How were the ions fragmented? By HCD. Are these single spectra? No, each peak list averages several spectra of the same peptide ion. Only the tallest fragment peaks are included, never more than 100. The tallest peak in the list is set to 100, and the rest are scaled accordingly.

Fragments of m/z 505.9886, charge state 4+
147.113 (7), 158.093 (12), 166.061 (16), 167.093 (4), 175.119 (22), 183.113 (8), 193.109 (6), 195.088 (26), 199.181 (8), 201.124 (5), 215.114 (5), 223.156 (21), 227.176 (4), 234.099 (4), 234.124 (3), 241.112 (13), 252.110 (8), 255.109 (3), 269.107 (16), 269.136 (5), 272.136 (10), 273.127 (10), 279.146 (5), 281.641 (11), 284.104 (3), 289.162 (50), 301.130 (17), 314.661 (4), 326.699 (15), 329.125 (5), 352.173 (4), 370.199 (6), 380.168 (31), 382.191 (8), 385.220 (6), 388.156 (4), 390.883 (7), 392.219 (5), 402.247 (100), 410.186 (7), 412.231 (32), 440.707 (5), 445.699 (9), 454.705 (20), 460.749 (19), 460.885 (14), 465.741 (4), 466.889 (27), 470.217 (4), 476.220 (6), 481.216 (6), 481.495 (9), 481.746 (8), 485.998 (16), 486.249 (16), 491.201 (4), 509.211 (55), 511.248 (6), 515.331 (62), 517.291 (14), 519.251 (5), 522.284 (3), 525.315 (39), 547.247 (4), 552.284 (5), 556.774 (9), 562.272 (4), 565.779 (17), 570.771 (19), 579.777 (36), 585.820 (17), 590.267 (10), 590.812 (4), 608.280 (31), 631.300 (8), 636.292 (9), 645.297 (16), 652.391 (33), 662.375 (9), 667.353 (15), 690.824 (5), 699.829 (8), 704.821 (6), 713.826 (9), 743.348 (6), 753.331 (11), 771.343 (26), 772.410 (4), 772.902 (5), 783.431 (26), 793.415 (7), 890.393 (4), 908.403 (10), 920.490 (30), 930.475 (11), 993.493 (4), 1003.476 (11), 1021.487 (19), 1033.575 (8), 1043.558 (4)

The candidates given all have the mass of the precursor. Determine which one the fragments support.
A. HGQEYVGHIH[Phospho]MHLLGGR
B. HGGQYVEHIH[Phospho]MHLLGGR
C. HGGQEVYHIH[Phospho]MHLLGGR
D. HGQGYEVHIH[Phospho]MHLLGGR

Select C (HGGQEVYHIH[Phospho]MHLLGGR). How many b and y ions match? 14 for A, 16 for B, 19 for C and 15 for D.

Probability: 99%
Peak assignments: 158.093 (y1-NH3) | 167.093 (a2) | 175.119 (y1) | 195.088 (b2) | 199.181 (LL-CO internal) | 215.114 (y2-NH3) | 227.176 (LL internal) | 234.099 (b3-H2O) | 241.112 (MH-CO internal) | 252.110 (b3) | 255.109 (b5++) | 269.107 (MH internal) | 272.136 (y3-NH3) | 289.162 (y3) | 301.130 (YH internal) | 326.699 (y6++) | 352.173 (a4) | 380.168 (b4) | 382.191 (MHL internal) | 385.220 (y4-NH3) | 392.219 (y7++) | 402.247 (y4) | 445.699 (b8-H2O++) | 454.705 (b8++) | 481.216 (a5) | 481.495 (precursor-H3PO4++++) | 481.746 (precursor-H3PO4++++ M+1) | 491.201 (b5-H2O) | 509.211 (b5) | 511.248 (b9++) | 515.331 (y5) | 590.267 (b6-H2O) | 608.280 (b6) | 652.391 (y6) | 743.348 (a7) | 753.331 (b7-H2O) | 771.343 (b7) | 783.431 (y7) | 890.393 (b8-H2O) | 908.403 (b8) | 993.493 (a9) | 1003.476 (b9-H2O) | 1021.487 (b9)